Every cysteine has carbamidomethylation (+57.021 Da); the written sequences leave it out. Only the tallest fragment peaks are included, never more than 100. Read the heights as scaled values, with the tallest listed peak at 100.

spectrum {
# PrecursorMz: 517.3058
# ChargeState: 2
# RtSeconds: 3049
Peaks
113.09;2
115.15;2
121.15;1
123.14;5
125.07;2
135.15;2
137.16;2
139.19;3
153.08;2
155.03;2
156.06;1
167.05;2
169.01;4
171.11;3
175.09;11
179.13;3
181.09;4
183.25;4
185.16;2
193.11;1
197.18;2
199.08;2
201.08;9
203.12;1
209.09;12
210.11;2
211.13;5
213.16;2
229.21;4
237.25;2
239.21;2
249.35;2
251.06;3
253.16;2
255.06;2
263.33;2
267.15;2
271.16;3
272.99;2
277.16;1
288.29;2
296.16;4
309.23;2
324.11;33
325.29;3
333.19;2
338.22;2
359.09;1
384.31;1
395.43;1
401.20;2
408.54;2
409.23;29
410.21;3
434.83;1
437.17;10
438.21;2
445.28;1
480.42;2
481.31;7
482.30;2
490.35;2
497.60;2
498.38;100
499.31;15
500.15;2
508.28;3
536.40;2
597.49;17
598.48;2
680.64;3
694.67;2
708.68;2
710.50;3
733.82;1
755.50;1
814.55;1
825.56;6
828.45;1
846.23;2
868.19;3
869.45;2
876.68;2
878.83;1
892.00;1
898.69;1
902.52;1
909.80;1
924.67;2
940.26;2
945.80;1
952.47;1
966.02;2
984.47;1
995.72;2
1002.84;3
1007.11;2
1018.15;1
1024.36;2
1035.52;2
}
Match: (pyro)-QPDLVPLLR (99%)
Modifications: cyclisation to pyroglutamate on the N-terminus
Chemical formula: C48H80N12O13
Theoretical neutral mass: 1032.5968 Da
Error: +0.3 ppm
Intensity explained: 61%
Bonds covered: 6 of 8
Protein match: ATP synthase subunit c (atpE, P57119)
Residues: 42-50
Observed mass: 1032.597 Da
Matched peaks: 498.38 -> y4, 324.11 -> b3, 409.23 -> a4, 597.49 -> y5, 499.31 -> y4 13C, 209.09 -> b2, 175.09 -> y1, 437.17 -> b4, 481.31 -> y4-NH3, 825.56 -> y7, 181.09 -> a2, 296.16 -> a3, 271.16 -> y2-NH3, 710.50 -> y6, 288.29 -> y2, 438.21 -> b4 13C, 598.48 -> y5 13C, 482.30 -> y4-NH3 13C

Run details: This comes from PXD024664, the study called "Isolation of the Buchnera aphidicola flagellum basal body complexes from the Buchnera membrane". The sample comes from Buchnera aphidicola str. APS (Acyrthosiphon pisum). Sample conditions: strain: APS (symbiont of Acyrthosiphon pisum); material: Buchnera cells isolated from pea aphids; host: Acyrthosiphon pisum line LSR1, 4th instar. The sample was digested using trypsin. The spectra were recorded on Orbitrap Fusion. Fragments were measured at unit resolution, so match them within 0.5 m/z.